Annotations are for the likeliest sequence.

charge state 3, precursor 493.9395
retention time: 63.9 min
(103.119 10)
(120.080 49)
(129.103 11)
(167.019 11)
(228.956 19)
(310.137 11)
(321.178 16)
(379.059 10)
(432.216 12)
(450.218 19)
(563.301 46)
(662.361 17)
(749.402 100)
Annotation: y3 +SSK 321.18 | y4 +E 450.22 | y5 +I 563.30 | y7 +SV 749.40 | y1-H2O 129.10 | immonium F 120.08
Proposed peptide: FTAVQALSVIESSK
Match probability: 90%
Modified residues: none
Monoisotopic mass: 1478.7981 Da
Mass error: -0.9 ppm
Protein's organism: Saccharomyces cerevisiae
Observed mass: 1478.797 Da
Order not fixed by the main ion series: F1-L7, S8-V9, S12-K14

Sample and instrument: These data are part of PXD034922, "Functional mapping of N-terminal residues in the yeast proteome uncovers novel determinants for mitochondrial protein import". This sample is of Saccharomyces cerevisiae origin. Sample conditions: strain: BY4741; material: cells; genotype: NAT3-protein A tagged; treatment: bait Nat3p (NatB); extract: IgG affinity purification of translating ribosomes (sel-TRAP). Digestion: trypsin. MS2 spectra: HCD, acquired on Q Exactive.